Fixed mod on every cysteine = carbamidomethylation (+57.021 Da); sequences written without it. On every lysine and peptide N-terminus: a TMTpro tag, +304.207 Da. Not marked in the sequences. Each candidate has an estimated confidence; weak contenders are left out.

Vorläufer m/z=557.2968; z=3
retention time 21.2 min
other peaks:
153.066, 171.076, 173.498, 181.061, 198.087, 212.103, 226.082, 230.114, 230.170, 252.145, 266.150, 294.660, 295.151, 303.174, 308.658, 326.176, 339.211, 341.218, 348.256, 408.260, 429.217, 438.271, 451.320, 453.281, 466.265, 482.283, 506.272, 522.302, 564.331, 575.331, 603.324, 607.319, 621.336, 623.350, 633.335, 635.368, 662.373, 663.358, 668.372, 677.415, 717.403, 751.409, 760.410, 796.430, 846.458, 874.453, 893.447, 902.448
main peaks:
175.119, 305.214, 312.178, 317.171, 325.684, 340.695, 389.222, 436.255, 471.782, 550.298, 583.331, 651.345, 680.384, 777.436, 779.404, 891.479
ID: MNTQNPPTGIHR (99%)
PTMs: only the fixed ones
Formula: C64[13C]7H117N21[15N]2O21S
Monoisotopic mass: 1668.8691 Da
Mass error: -0.3 ppm
Intensity explained: 68%
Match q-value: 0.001
From protein: Inositol polyphosphate 5-phosphatase OCRL (Ocrl, D3ZGS3)
Position in protein: 166-177
Protein's organism: Rattus norvegicus
Observed mass: 1668.869 Da
Peak annotations: 175.119 [y1], 312.178 [y2], 482.283 [y4], 583.331 [y5], 680.384 [y6], 340.695 [y6²⁺], 777.436 [y7], 389.222 [y7²⁺], 891.479 [y8], 436.255 [b1], 550.298 [b2], 651.345 [b3], 779.404 [b4], 893.447 [b5], 295.151 [y2-NH3], 662.373 [y6-H2O], 663.358 [y6-NH3], 760.410 [y7-NH3], 874.453 [y8-NH3], 633.335 [b3-H2O], 408.260 [a1], 522.302 [a2], 623.350 [a3], 751.409 [a4], 212.103 [int(NP)], 230.114 [int(TQ)], 466.265 [int(PPTGI)], 506.272 [int(PTGIH)], 603.324 [int(PPTGIH)], 305.214 [tag ion]

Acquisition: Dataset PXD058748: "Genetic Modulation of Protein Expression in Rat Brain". The analysed material came from Rattus norvegicus. Conditions of this sample: material: whole brain. Protease: trypsin. The mass spectrometer used was Orbitrap Fusion, with HCD as the fragmentation method.